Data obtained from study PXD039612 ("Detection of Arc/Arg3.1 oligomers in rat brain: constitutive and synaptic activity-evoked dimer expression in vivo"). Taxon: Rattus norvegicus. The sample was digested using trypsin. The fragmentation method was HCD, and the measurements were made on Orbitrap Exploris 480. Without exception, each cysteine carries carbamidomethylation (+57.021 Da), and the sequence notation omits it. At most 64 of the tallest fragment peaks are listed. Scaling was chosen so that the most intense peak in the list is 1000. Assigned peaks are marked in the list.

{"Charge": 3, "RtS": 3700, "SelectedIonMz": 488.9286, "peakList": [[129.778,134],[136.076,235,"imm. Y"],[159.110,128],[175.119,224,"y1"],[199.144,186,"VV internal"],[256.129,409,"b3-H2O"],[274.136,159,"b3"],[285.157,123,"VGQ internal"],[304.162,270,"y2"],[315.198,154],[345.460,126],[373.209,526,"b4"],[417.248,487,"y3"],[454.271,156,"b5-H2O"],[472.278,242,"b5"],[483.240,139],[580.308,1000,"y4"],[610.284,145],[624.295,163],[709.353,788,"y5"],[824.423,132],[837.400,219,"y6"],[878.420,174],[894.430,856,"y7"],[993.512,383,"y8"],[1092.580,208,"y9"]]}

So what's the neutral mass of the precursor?
Evaluating 3 × (m/z − 1.00728) gives 1463.764 Da.

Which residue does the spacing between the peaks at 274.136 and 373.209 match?
The separation is 99.073, consistent with valine (V) at residue mass 99.068.

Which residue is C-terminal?
R (arginine).

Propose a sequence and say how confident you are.
  SSVVVVGQEYLER (prob. 99%)

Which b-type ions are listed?
b3, b4 and b5.

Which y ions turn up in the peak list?
y1, y2, y3, y4, y5, y6, y7, y8 and y9.